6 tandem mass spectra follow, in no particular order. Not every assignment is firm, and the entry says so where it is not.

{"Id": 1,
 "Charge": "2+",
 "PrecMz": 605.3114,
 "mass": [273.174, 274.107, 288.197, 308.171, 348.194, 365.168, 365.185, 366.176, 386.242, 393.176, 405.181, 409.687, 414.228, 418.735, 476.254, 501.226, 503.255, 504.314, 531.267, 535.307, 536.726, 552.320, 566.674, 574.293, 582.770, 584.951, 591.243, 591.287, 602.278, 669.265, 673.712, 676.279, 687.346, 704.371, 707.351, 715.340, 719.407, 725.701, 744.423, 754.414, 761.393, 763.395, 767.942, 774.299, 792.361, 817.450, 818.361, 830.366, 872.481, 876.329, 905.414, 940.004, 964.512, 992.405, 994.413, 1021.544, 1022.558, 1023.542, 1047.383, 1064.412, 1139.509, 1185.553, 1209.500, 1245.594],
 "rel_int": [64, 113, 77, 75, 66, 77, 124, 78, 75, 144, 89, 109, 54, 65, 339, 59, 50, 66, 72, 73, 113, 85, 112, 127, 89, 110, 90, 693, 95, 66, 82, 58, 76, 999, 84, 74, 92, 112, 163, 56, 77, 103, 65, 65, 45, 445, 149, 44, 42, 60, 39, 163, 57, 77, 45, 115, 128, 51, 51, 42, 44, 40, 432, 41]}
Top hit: STGFILDGFPR (99%)
Precursor error: -8.9 ppm
Observed mass: 1208.608 Da
Assignments:
ion	m/z
y5	591.287
y6	704.371
y7	817.450
y9	1021.544
b4	393.176
y6-NH3	687.346

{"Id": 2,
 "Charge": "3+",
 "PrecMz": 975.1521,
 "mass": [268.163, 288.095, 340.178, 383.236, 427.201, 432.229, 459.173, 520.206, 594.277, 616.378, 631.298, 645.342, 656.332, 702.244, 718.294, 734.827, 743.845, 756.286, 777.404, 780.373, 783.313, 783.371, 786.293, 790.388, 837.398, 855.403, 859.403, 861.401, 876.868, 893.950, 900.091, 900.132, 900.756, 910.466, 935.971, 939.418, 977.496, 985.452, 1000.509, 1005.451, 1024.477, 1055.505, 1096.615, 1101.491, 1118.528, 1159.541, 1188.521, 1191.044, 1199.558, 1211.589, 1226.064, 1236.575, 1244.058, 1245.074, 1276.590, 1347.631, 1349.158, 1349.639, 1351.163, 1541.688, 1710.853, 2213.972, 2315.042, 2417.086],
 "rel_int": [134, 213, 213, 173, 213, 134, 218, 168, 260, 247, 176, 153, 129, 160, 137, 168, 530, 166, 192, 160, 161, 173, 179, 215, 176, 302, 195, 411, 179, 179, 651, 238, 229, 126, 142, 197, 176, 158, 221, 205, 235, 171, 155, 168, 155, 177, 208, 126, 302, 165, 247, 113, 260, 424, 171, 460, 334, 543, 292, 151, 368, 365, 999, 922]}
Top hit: LLPLATTGDGNC[+57.0215]LLHAASLGMWGFHDR (90%)
Precursor error: +2.6 ppm
Observed mass: 2922.434 Da
Assignments:
ion	m/z
y3	427.201
y5	631.298
y8	1005.451
y9	1118.528
y11	1276.590
y12	1347.631
y15	1710.853
y20	2213.972
y21	2315.042
y23^2	1244.058
y25^2	1349.158
y9-NH3	1101.491
y10-NH3	1188.521
y10-H2O^2	594.277
y14-H2O^2	790.388
y22-H2O^2	1199.558

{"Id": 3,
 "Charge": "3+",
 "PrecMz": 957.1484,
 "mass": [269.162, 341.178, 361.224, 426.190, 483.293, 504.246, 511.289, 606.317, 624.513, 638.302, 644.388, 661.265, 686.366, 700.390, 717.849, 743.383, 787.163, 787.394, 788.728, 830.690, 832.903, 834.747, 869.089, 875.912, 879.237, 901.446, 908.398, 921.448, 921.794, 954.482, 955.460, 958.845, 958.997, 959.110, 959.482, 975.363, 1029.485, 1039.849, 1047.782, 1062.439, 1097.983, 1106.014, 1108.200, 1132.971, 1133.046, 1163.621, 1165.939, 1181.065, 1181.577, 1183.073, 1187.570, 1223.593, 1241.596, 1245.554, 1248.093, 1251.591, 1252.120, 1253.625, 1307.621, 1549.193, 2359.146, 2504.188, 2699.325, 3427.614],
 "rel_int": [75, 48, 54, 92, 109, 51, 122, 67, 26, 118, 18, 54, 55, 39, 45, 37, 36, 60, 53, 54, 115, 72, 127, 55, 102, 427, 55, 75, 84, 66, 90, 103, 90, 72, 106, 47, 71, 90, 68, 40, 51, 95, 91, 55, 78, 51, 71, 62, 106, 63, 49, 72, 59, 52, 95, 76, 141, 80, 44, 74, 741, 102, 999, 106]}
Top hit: GLPVGSPPDSIVSPHHTSEDSELIAEAK (60%)
Observed mass: 2868.423 Da
Assignments:
ion	m/z
y16^2	875.912
y22	2359.146
y23^2	1223.593
y26	2699.325
b6	511.289
y12-NH3^2	638.302
a6	483.293

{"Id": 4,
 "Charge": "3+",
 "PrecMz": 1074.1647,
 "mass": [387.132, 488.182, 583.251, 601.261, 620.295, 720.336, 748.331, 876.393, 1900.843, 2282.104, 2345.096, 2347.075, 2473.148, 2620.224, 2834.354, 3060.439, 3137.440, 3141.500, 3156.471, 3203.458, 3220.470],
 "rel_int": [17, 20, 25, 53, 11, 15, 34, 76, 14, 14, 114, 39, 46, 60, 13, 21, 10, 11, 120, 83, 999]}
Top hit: C[+57.0215]PETLFQPSFIGM[+15.9949]ESAGIHETTYNSIM[+15.9949]K (90%)
Precursor error: +5.0 ppm
Observed mass: 3219.472 Da
Assignments:
ion	m/z
y10^2	620.295
y17	1900.843
y21	2345.096
y22	2473.148
y23	2620.224
y25	2834.354
y27	3060.439
b3	387.132
b4	488.182
b5	601.261
b6	748.331
b7	876.393
b5-H2O	583.251
a6	720.336
precursor	3220.470

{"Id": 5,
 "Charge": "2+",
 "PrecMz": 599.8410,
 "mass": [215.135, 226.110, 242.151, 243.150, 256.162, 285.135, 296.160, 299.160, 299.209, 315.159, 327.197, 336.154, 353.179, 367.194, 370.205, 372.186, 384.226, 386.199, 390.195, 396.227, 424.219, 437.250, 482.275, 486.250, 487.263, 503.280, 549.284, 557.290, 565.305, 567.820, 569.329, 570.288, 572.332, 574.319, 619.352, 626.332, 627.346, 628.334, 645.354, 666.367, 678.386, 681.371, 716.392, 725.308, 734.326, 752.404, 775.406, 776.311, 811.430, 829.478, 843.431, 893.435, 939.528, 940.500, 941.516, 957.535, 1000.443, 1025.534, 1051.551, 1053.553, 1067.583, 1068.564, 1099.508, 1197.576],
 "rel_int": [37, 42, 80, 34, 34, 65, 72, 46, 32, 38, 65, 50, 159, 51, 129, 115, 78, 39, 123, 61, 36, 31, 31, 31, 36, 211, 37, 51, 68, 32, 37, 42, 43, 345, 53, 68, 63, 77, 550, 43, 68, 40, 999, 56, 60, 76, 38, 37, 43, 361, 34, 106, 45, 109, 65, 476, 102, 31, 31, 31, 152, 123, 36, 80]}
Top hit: LQQIAAALENK (99%)
Precursor error: -3.6 ppm
Observed mass: 1197.667 Da
Assignments:
ion	m/z
y3	390.195
y4	503.280
y5	574.319
y6	645.354
y7	716.392
y8	829.478
y9	957.535
b2	242.151
b3	370.205
y3-H2O	372.186
y4-NH3	486.250
y5-NH3	557.290
y6-H2O	627.346
y6-NH3	628.334
y9-H2O	939.528
y9-NH3	940.500
y10-H2O	1067.583
y10-NH3	1068.564
b3-NH3	353.179
b7-H2O	678.386
internal QIAA	384.226

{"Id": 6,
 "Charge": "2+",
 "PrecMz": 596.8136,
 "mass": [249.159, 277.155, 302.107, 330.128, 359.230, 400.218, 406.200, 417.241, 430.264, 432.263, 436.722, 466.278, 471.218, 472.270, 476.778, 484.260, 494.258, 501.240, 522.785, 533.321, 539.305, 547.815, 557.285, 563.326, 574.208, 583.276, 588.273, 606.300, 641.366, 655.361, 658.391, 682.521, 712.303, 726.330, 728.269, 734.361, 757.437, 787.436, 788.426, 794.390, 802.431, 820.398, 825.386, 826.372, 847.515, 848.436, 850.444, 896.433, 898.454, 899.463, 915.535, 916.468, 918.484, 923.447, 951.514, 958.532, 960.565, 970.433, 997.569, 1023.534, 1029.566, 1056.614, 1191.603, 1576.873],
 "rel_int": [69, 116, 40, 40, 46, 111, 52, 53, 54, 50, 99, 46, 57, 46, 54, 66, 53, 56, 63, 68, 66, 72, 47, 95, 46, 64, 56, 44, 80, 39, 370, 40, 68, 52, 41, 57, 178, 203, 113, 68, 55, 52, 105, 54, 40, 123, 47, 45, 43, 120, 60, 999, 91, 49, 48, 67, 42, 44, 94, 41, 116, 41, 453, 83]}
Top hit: YIEEQLLER (99%)
Precursor error: -0.8 ppm
Observed mass: 1191.613 Da
Assignments:
ion	m/z
y3	417.241
y5	658.391
y6	787.436
y7	916.468
y8	1029.566
b2	277.155
b3	406.200
y3-NH3	400.218
y5-NH3	641.366
y7-H2O	898.454
y7-NH3	899.463
a2	249.159

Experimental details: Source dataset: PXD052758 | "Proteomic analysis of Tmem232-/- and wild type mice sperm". The biological source of the sample is Mus musculus. Protease: trypsin. Data were collected on timsTOF Pro. Where isotope peaks gave a fragment's charge, it was converted to its singly charged m/z.